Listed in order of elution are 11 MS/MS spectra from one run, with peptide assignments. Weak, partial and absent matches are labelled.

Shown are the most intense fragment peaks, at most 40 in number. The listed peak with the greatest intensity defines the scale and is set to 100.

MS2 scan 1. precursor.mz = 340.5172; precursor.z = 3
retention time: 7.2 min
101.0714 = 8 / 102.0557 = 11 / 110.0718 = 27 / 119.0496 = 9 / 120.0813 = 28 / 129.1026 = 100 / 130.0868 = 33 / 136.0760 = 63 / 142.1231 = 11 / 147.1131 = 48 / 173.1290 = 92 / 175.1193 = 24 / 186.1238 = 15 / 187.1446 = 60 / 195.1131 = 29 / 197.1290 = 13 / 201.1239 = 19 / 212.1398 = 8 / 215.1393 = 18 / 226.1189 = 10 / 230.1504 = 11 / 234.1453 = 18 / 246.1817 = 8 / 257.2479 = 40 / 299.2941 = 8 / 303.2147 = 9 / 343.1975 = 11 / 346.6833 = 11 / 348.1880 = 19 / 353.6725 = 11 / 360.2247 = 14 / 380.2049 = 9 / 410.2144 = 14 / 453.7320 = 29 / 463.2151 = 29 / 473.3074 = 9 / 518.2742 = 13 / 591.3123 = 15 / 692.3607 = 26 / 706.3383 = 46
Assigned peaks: 129.1026 is y1-H2O, 130.0868 is y1-NH3, 147.1131 is y1, 212.1398 is b2-H2O, 230.1504 is b2, 246.1817 is y2, 343.1975 is y3-NH3, 360.2247 is y3, 473.3074 is y4
Candidate peptides:
1. KTDDSLNVK (confidence 90%)

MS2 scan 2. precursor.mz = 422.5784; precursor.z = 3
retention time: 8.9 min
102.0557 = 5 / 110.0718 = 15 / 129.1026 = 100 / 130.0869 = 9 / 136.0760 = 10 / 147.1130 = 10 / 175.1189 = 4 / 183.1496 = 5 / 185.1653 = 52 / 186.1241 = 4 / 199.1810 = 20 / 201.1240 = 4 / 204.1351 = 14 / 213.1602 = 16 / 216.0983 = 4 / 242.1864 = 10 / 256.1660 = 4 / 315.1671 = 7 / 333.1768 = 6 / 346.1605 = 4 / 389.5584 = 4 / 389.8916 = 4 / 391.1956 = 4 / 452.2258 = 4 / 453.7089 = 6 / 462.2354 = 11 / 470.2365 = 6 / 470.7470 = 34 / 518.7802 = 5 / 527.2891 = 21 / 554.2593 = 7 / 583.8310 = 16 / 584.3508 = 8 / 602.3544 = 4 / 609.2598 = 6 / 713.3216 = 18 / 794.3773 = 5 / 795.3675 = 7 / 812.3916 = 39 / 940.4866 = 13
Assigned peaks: 102.0557 is immonium E, 110.0718 is immonium H, 129.1026 is y1-H2O, 130.0869 is y1-NH3, 147.1130 is y1, 185.1653 is a2, 186.1241 is y2-H2O, 204.1351 is y2, 213.1602 is b2, 242.1864 is internal IK, 315.1671 is y3-H2O, 333.1768 is y3, 389.5584 is y10^3+, 389.8916 is y10^3+ isotope, 452.2258 is y4-H2O, 462.2354 is y8-NH3^2+, 470.2365 is y4, 470.7470 is y8^2+, 518.7802 is y9-NH3^2+, 527.2891 is y9^2+, 583.8310 is y10^2+, 713.3216 is y6, 794.3773 is y7-H2O, 795.3675 is y7-NH3, 812.3916 is y7, 940.4866 is y8
Candidate peptides:
1. VLIKVENHEGK (confidence 99%)

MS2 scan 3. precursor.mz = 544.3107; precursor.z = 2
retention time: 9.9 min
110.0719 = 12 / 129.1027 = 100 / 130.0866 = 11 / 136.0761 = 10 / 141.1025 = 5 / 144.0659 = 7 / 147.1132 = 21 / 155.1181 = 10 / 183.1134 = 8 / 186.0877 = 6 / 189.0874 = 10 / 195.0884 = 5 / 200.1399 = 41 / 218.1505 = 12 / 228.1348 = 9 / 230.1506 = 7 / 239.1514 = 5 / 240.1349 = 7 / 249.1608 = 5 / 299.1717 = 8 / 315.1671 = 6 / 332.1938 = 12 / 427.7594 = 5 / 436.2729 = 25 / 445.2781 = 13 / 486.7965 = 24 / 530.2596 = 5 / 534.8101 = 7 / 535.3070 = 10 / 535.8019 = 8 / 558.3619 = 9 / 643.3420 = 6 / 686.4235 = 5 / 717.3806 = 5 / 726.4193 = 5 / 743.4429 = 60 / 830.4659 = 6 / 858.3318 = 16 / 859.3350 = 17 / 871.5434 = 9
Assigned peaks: 129.1027 is y1-H2O, 130.0866 is y1-NH3, 147.1132 is y1, 186.0877 is internal GQ, 189.0874 is a2, 200.1399 is y2-H2O, 218.1505 is y2, 228.1348 is internal LN, 230.1506 is internal TK, 299.1717 is internal GQI, 315.1671 is y3-NH3, 332.1938 is y3, 427.7594 is y8-NH3^2+, 436.2729 is y8^2+, 445.2781 is y4, 486.7965 is y9^2+, 530.2596 is b5, 535.3070 is precursor-H2O^2+, 535.8019 is precursor-NH3^2+, 558.3619 is y5, 643.3420 is b6, 686.4235 is y6, 726.4193 is y7-NH3, 743.4429 is y7, 871.5434 is y8
Candidate peptides:
1. DTKGQILNAK (confidence 99%)

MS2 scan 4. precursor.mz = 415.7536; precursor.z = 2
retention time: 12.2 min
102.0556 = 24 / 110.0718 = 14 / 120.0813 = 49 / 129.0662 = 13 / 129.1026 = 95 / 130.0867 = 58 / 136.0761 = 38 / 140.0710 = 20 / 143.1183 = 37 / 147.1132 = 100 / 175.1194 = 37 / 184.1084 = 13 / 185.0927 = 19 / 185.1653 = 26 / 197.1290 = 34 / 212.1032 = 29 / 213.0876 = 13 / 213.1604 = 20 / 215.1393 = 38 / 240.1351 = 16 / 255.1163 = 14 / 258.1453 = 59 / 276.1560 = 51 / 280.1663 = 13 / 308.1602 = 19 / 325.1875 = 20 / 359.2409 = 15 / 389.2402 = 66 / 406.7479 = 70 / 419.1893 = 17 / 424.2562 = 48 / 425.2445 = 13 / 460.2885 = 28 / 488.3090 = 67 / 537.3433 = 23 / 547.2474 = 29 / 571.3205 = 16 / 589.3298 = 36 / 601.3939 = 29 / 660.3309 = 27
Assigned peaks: 102.0556 is immonium E, 129.1026 is y1-H2O, 130.0867 is y1-NH3, 147.1132 is y1, 185.1653 is internal IV-CO, 197.1290 is internal TI-H2O, 212.1032 is b2-H2O, 213.0876 is b2-NH3, 213.1604 is internal IV, 215.1393 is internal TI, 258.1453 is y2-H2O, 276.1560 is y2, 325.1875 is b3-H2O, 389.2402 is y3, 406.7479 is precursor-H2O^2+, 424.2562 is b4-H2O, 425.2445 is b4-NH3, 488.3090 is y4, 537.3433 is b5-H2O, 601.3939 is y5
Candidate peptides:
1. QTIVIEK (confidence 99%)

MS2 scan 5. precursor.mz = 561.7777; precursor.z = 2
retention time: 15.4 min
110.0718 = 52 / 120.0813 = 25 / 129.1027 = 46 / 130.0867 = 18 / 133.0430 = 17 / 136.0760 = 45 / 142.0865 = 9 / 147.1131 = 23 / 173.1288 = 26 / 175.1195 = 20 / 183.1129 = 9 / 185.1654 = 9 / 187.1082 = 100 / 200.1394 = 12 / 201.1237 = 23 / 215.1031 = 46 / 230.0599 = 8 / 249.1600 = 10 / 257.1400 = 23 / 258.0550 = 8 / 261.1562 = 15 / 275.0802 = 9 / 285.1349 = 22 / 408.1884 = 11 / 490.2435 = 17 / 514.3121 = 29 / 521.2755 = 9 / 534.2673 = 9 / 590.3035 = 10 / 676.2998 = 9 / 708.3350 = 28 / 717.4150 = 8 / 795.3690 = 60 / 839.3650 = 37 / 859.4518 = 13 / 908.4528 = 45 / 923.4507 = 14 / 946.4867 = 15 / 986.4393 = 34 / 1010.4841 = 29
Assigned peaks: 129.1027 is y1-H2O, 130.0867 is y1-NH3, 133.0430 is immonium C(cam), 147.1131 is y1, 187.1082 is a2, 215.1031 is b2, 261.1562 is y2, 708.3350 is y6, 795.3690 is y7, 908.4528 is y8
Candidate peptides:
1. DVLSSC[Carbamidomethyl]SLNK (confidence 99%)

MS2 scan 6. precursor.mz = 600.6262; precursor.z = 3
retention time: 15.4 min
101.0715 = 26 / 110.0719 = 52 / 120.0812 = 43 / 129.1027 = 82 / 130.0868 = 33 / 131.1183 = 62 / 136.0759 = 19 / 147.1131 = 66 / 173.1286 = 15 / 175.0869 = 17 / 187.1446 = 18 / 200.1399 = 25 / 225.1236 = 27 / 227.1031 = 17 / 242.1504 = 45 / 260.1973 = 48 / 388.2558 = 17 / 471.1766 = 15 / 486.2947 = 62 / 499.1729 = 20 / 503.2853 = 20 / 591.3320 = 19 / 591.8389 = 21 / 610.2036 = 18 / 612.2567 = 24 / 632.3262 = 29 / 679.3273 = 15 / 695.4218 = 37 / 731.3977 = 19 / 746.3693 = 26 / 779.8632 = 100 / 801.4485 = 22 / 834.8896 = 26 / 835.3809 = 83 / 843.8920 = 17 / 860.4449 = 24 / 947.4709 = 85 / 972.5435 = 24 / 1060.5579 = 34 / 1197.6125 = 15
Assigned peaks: 101.0715 is immonium Q, 110.0719 is immonium H, 129.1027 is y1-H2O, 130.0868 is y1-NH3, 147.1131 is y1, 225.1236 is b2-NH3, 242.1504 is b2, 260.1973 is y2, 388.2558 is y3, 499.1729 is internal SNC[Carbamidomethyl]H, 503.2853 is y4, 632.3262 is y5, 679.3273 is y11^2+, 731.3977 is y6, 779.8632 is y13^2+, 834.8896 is y14-H2O^2+, 843.8920 is y14^2+, 860.4449 is y7, 947.4709 is y8, 1060.5579 is y9, 1197.6125 is y10
Candidate peptides:
1. IQSNC[Carbamidomethyl]HLSEVEDQIK (confidence 99%)

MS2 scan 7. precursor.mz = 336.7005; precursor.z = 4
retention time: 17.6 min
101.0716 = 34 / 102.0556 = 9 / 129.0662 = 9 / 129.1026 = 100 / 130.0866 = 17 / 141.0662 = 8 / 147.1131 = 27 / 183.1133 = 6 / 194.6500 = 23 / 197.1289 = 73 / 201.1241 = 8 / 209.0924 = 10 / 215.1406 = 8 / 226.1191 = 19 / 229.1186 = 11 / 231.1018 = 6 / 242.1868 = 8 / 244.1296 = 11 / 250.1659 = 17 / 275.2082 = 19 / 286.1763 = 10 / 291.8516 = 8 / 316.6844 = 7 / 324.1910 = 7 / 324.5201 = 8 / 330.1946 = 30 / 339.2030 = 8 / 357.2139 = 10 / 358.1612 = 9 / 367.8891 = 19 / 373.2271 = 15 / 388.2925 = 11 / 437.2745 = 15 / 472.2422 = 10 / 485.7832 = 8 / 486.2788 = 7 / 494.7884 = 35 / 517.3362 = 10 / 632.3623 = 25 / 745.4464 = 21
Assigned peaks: 102.0556 is a1, 129.1026 is y1-H2O, 130.0866 is y1-NH3, 147.1131 is y1, 194.6500 is y3^2+, 201.1241 is internal LD-CO, 215.1406 is a2, 229.1186 is internal LD, 242.1868 is internal KL, 244.1296 is internal DK, 250.1659 is y4-H2O^2+, 275.2082 is y2, 291.8516 is y7^3+, 316.6844 is y5^2+, 330.1946 is y8^3+, 357.2139 is internal LDK, 358.1612 is internal LDE, 367.8891 is y9^3+, 373.2271 is y6^2+, 388.2925 is y3, 437.2745 is y7^2+, 472.2422 is internal DKLD, 485.7832 is y8-H2O^2+, 486.2788 is y8-NH3^2+, 494.7884 is y8^2+, 517.3362 is y4, 632.3623 is y5, 745.4464 is y6
Candidate peptides:
1. ELLDKLDELKK (confidence 99%)

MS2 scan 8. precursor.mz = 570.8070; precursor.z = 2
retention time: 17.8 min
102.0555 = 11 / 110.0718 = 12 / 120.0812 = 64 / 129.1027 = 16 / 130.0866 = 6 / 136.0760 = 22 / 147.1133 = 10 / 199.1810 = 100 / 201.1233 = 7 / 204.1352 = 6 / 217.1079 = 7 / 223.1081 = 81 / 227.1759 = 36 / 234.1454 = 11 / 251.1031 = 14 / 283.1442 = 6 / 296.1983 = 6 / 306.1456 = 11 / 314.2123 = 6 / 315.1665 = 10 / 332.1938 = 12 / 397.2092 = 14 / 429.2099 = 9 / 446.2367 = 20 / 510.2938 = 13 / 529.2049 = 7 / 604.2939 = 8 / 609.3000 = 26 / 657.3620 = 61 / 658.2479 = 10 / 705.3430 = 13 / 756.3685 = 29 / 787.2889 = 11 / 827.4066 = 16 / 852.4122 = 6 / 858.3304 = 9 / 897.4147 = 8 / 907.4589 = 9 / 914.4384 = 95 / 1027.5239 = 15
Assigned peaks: 120.0812 is immonium F, 129.1027 is y1-H2O, 130.0866 is y1-NH3, 136.0760 is immonium Y, 147.1133 is y1, 199.1810 is a2, 201.1233 is internal LS, 204.1352 is y2, 227.1759 is b2, 296.1983 is b3-H2O, 306.1456 is internal SAF, 315.1665 is y3-NH3, 332.1938 is y3, 429.2099 is y4-NH3, 446.2367 is y4, 609.3000 is y5, 756.3685 is y6, 827.4066 is y7, 897.4147 is y8-NH3, 914.4384 is y8, 1027.5239 is y9
Candidate peptides:
1. ILSAFYNQGK (confidence 99%)
Probable second peptide in the scan: HEDFEEAFTAQEEK, charge 3, m/z 570.58; its peaks: 529.2049 is b4, 604.2939 is y5, 658.2479 is b5, 705.3430 is y6, 787.2889 is b6, 852.4122 is y7, 858.3304 is b7

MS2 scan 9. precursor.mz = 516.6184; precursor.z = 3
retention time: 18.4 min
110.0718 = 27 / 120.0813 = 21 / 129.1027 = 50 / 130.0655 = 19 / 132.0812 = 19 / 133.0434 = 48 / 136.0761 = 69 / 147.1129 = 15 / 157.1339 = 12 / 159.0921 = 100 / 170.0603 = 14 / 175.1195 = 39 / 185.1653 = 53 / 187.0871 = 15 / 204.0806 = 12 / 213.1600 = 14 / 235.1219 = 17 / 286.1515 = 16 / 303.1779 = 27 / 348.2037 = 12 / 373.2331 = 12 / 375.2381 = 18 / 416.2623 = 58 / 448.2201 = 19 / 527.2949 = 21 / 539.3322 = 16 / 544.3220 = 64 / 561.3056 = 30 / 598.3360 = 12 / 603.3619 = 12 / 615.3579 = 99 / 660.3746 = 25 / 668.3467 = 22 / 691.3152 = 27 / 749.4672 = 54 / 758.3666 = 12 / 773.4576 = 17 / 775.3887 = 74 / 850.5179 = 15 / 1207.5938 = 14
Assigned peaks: 120.0813 is immonium F, 133.0434 is immonium C(cam), 175.1195 is y1, 185.1653 is a2, 213.1600 is b2, 286.1515 is y2-NH3, 303.1779 is y2, 416.2623 is y3, 448.2201 is internal KDFG, 527.2949 is y4-NH3, 544.3220 is y4, 598.3360 is y5-NH3, 615.3579 is y5, 660.3746 is b6, 668.3467 is y11^2+, 758.3666 is y6-NH3, 773.4576 is b7, 775.3887 is y6, 1207.5938 is y10
Candidate peptides:
1. VIKDFGLC[Carbamidomethyl]AQIQR (confidence 99%)

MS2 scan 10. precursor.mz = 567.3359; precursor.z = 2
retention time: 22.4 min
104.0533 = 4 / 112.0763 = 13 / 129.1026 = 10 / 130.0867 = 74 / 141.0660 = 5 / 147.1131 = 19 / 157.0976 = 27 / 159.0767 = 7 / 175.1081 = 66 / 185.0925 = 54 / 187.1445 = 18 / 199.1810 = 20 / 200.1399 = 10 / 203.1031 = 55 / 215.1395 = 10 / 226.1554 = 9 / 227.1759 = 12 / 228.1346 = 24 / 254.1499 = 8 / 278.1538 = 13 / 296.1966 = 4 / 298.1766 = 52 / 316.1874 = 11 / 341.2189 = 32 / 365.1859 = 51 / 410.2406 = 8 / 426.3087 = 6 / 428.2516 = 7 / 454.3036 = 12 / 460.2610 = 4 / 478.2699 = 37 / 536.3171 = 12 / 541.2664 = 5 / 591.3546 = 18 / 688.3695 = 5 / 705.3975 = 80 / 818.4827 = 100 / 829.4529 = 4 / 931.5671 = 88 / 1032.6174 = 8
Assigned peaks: 104.0533 is immonium M, 129.1026 is y1-H2O, 130.0867 is y1-NH3, 147.1131 is y1, 175.1081 is a2, 185.0925 is b2-H2O, 187.1445 is internal TL-CO, 199.1810 is internal LL-CO, 200.1399 is internal LN-CO, 203.1031 is b2, 215.1395 is internal TL, 227.1759 is internal LL, 228.1346 is internal LN, 278.1538 is y2, 298.1766 is b3-H2O, 316.1874 is b3, 341.2189 is internal LLN, 365.1859 is y3, 428.2516 is internal NILS, 454.3036 is internal LLNI, 460.2610 is y4-H2O, 478.2699 is y4, 591.3546 is y5, 688.3695 is y6-NH3, 705.3975 is y6, 818.4827 is y7, 931.5671 is y8, 1032.6174 is y9
Candidate peptides:
1. TTLLNILSMK (confidence 99%)

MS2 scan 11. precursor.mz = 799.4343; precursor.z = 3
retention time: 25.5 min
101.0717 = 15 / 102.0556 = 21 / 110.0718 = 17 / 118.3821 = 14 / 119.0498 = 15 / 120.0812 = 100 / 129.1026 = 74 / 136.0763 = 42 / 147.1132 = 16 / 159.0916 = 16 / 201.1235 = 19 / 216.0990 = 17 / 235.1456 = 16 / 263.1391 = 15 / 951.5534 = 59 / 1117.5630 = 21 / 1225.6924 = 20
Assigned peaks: 101.0717 is immonium Q, 102.0556 is immonium E, 129.1026 is y1-H2O, 147.1132 is y1, 951.5534 is b8, 1117.5630 is y9
Candidate peptides:
1. KIIQPEIEITNEELEIEVEK (confidence 60%)

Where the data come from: The origin of the sample is Plasmodium falciparum 3D7. The sample: strain: 3D7; material: gametocytes; extract: acid-extracted histones, in-gel digest. Protease used: trypsin. For these measurements the instrument was Q Exactive Plus.